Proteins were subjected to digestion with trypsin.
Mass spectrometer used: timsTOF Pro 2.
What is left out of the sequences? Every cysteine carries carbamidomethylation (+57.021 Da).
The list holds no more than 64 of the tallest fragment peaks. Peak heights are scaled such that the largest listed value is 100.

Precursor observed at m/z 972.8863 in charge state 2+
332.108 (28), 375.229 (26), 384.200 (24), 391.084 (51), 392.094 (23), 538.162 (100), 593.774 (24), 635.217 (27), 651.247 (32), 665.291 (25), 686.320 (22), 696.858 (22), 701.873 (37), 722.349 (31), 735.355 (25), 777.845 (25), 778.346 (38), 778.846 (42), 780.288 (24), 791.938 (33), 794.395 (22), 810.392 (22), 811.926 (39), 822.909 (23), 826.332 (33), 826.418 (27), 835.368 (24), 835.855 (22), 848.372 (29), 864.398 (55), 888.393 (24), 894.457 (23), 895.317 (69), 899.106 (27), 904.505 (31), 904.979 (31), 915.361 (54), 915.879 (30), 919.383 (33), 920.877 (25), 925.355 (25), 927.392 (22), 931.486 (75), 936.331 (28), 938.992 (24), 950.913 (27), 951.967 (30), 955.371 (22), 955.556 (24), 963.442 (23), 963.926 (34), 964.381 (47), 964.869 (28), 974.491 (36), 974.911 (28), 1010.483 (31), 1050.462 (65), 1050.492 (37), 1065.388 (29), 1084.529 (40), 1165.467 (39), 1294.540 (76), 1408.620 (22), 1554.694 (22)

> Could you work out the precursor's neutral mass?
1943.758 Da, obtained as 2 × (m/z − 1.00728).

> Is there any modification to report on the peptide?
No modifications to list.

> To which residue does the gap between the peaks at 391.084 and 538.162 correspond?
The gap is 147.078, which matches phenylalanine (F), residue mass 147.068.

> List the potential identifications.
  DCDFLEDGEERNCTGK | 99%

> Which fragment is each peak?
- 391.084: b3
- 538.162: b4
- 651.247: b5
- 735.355: y6
- 777.845: y13++
- 778.346: y13++ 13C
- 778.846: y13++ 13C2
- 780.288: b6
- 835.368: y14++
- 864.398: y7
- 895.317: b7
- 915.361: y15++
- 964.381: prec-NH3++
- 1050.462: y9
- 1294.540: y11
- 1554.694: y13